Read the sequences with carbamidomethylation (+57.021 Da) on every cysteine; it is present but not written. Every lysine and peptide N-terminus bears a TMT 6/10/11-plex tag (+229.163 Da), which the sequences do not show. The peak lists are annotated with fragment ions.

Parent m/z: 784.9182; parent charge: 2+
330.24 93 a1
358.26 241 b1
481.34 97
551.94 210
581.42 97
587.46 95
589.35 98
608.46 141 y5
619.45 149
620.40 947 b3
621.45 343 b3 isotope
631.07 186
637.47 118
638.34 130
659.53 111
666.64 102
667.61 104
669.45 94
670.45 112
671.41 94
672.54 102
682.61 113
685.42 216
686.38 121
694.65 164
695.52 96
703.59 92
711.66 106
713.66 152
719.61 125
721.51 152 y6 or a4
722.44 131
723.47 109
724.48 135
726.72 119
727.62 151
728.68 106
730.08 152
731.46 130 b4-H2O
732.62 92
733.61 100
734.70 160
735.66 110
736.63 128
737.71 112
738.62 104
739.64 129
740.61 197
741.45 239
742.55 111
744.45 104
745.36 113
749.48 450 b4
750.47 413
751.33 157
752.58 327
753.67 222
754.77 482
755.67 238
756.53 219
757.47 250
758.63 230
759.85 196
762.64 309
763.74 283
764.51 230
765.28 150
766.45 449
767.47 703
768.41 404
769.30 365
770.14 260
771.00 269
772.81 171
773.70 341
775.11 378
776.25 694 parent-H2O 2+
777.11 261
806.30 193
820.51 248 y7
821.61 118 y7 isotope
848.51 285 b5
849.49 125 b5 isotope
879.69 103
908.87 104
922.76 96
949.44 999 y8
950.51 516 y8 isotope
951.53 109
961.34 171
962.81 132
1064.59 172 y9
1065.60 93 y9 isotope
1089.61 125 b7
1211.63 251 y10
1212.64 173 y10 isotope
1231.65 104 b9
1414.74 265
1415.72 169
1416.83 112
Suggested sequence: QFDEVIQAAYR, almost certain
Molecular formula: C68[13C]4H110N17[15N]O21
Calculated mass: 1567.8197 Da
Explained intensity: 31%
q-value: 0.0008
Taxon: Synechococcus elongatus
Termini: one end was not made by the enzyme

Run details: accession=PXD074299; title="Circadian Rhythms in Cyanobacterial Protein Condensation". Source organism: Synechococcus elongatus PCC 7942 = FACHB-805. Sample conditions: strain: PCC 7942; time: dawn; extract: insoluble pellet fraction. Cleavage enzyme: trypsin. Spectra from Orbitrap Fusion Lumos, fragmentation method CID. Fragment m/z values are accurate only to about 0.5.